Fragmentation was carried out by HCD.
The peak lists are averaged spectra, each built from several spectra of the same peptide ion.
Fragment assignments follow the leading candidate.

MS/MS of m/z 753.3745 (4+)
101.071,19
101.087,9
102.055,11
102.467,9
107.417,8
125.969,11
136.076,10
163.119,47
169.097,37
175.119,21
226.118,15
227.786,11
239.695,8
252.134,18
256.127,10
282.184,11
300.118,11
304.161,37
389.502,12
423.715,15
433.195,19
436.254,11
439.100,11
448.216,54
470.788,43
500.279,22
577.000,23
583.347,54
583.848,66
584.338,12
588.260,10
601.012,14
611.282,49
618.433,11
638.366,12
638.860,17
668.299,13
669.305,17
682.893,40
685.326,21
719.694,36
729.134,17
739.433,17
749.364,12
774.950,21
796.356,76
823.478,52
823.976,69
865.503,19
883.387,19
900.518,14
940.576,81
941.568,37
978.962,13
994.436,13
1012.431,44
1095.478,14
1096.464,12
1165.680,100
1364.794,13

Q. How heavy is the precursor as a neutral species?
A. Neutral mass = 4 × (m/z − 1.00728) = 3009.469 Da.

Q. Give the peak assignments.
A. 101.071 (Q immonium); 102.055 (E immonium); 136.076 (Y immonium); 169.097 (internal-PA); 175.119 (y1); 226.118 (internal-QP); 282.184 (internal-PAL); 304.161 (y2); 448.216 (b3); 470.788 (y7(2+)); 500.279 (y4); 583.347 (y9(2+)); 583.848 (y9(2+) 13C); 611.282 (b4); 638.366 (y10-H2O(2+)); 638.860 (y10-NH3(2+)); 668.299 (b5); 682.893 (y11(2+)); 739.433 (y12(2+)); 774.950 (y13(2+)); 796.356 (b6); 823.478 (y14(2+)); 823.976 (y14(2+) 13C); 883.387 (b7); 900.518 (y16-H3PO4(2+)); 940.576 (y7); 941.568 (y7 13C); 1012.431 (b8); 1095.478 (b9-H2O); 1096.464 (b9-NH3); 1165.680 (y9)

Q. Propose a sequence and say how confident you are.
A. {"[iTRAQ4plex]-TSDYGQSETAT[Phospho]PALAQPQPAK[iTRAQ4plex]PVER": "strong"}

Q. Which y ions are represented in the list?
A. y1, y2, y4, y7, y9, y11, y12, y13 and y14.

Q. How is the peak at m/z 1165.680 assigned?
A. That peak, m/z 1165.680, is y9: the last 9 residues (PQPAKPVER), charge 1+.